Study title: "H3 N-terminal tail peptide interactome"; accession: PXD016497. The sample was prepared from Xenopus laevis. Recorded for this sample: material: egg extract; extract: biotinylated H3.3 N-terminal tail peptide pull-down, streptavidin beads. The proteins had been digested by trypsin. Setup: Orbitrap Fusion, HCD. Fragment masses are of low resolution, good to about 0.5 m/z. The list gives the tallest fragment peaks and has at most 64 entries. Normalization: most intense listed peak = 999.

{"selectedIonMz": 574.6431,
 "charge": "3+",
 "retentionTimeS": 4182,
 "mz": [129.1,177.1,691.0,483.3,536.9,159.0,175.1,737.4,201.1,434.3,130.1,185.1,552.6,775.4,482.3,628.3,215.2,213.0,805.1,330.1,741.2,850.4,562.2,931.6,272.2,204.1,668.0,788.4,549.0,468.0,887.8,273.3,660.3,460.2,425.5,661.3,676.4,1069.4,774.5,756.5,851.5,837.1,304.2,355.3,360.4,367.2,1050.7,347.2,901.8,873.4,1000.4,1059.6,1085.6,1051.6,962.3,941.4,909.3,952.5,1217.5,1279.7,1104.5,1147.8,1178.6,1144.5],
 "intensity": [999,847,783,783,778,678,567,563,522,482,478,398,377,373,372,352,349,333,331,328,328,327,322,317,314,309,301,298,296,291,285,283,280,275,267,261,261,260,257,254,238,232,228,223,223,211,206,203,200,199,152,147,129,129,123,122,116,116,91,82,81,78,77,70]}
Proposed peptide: IPMTDNSLIEKYLGK
Chance of being right: 99%
Modified residues: none
Elemental formula: C77H128N18O24S
Precursor mass error: +0.3 ppm
Matched intensity: 25%
Source protein: Large ribosomal subunit protein uL30 (rpl7.L, Q3B8I3)
Peak annotations:
y2	204.1
y6	737.4
y7	850.4
y8^2	482.3
y9	1050.7
y11	1279.7
y12^2	691.0
y13^2	756.5
y14^2	805.1
b14^2	788.4
y1-H2O	129.1
y10-NH3	1147.8
b10-H2O^2	549.0
y9 M+1	1051.6